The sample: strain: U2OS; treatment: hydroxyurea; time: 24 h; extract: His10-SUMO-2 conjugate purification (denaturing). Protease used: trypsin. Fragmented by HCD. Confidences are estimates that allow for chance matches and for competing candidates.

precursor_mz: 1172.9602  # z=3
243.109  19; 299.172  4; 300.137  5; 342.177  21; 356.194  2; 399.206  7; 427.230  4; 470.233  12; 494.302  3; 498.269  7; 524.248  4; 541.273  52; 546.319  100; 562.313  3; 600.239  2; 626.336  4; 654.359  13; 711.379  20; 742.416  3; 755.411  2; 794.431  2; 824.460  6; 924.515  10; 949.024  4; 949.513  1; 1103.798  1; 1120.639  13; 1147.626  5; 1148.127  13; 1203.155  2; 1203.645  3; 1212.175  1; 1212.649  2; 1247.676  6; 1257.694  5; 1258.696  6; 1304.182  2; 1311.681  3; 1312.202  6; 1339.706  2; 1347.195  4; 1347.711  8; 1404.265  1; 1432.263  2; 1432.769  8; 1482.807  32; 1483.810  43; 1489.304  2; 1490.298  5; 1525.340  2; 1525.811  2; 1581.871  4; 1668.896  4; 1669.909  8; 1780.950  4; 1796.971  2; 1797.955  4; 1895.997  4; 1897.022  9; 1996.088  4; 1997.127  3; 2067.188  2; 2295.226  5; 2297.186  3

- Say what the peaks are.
  b5 541.27, y14 M+1 1483.81, y14 1482.81, b3 342.18, b7 711.38, b2 243.11, y10 1120.64, b6 654.36, b4 470.23, y8 924.52, y16 M+1 1669.91, int. PMAV 399.21, b8 824.46, y11 M+1 1258.70, y11 1257.69, int. PMA 300.14, y22 2+ 1147.63, b5-NH3 524.25, int. VQA 299.17, y16 1668.90, y15 1581.87, int. QVQA 427.23, int. PMAVVQ 626.34, y26 2+ 1347.20, y25 2+ 1311.68, y4 494.30, y17 1796.97, y6-NH3 2+ 356.19, y28 2+ 1432.26, y23-NH3 2+ 1203.16

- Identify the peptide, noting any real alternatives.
  (carb)-AQVQALGLAEAQPMAVVQSVPGAHPVPVYAFSIK
P(correct): 99%

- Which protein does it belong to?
  Protein PML (PML, P29590), residues 427 to 460.